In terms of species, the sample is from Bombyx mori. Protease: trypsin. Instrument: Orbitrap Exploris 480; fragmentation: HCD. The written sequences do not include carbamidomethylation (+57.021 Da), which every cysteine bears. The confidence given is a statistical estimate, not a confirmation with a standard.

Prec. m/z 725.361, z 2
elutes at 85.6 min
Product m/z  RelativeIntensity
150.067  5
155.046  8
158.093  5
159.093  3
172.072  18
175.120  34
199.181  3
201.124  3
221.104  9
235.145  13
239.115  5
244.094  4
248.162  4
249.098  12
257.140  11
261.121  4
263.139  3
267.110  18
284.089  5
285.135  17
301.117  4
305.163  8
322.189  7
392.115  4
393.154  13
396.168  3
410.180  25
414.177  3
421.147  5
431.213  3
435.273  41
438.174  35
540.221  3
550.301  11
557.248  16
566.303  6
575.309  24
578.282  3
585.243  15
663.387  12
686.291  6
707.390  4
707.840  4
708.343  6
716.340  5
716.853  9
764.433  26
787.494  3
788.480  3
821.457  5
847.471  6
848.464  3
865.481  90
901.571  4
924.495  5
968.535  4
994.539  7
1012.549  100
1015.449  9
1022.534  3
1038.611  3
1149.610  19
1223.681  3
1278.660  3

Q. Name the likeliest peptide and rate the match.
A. GNEHFTTLDIFR
How sure: 99%

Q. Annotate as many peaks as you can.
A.
mz,ion
1012.55,y8
865.48,y7
435.27,y3
438.17,b4
175.12,y1
764.43,y6
410.18,a4
575.31,y9 2+
1149.61,y9
267.11,int. EH
172.07,b2
285.14,int. HF
557.25,a5
585.24,b5
249.10,int. EH-H2O
663.39,y5
257.14,int. HF-CO
550.30,y4
1015.45,b9
716.85,precursor-NH3 2+
305.16,y2-NH3
155.05,b2-NH3
322.19,y2
994.54,y8-H2O
566.30,y9-H2O 2+
686.29,b6
847.47,y7-H2O
158.09,y1-NH3
421.15,b4-NH3
284.09,b3-NH3
239.12,int. EH-CO
301.12,b3
244.09,int. NE
1278.66,y10
431.21,int. TTLD
414.18,int. EHF
396.17,int. EHF-H2O

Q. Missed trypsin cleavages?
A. None present.

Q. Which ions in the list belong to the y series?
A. y1, y2, y3, y4, y5, y6, y7, y8, y9 and y10.